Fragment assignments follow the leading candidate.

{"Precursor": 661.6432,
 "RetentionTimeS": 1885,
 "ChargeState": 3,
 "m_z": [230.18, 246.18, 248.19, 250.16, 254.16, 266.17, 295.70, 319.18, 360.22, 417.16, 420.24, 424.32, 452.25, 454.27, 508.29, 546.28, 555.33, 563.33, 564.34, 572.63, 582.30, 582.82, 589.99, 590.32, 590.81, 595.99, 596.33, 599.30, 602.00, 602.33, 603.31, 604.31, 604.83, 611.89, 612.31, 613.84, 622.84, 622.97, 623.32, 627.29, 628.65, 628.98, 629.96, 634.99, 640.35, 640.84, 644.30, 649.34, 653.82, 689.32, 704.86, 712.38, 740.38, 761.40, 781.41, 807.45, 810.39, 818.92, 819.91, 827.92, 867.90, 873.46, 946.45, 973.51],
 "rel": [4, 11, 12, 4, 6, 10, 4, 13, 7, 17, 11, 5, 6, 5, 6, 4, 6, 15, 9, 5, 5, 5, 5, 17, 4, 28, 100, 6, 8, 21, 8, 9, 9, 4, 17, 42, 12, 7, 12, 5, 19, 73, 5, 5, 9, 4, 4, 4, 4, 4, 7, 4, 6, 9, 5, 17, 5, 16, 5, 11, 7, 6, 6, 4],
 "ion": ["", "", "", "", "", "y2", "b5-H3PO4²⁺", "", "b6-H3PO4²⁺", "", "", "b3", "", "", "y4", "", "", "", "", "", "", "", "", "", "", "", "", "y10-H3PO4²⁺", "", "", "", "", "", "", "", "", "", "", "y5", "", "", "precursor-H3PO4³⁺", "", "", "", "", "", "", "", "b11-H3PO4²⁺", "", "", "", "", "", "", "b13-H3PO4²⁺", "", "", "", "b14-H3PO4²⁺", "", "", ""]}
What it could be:
1) VR(+6.02)R(+6.02)PS(+79.97)ES(+79.97)DK(+4.03)EDELDK(+4.03) - 0.95
Monoisotopic mass: 1981.9038 Da
Error: +2.0 ppm
Cleavages seen: 4 of 14
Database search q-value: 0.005
Source protein: A-kinase anchor protein 12 (AKAP12, Q02952)
Location: 623-637
Protein's organism: Homo sapiens

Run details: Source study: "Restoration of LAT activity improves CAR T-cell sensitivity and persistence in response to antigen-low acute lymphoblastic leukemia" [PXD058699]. Material from Homo sapiens was analysed. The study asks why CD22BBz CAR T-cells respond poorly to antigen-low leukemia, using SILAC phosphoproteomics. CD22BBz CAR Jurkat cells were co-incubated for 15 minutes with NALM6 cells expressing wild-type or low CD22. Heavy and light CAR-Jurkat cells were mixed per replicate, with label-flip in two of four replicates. Sample details: strain: Jurkat (CD22BBz CAR clone) co-incubated with NALM6; material: cells; time: 15 min co-incubation; extract: phosphopeptides (TiO2 and Fe-NTA enrichment); fraction: high pH fraction 11. The peptides come from proteins digested with trypsin. Measured on Q Exactive HF-X (HCD).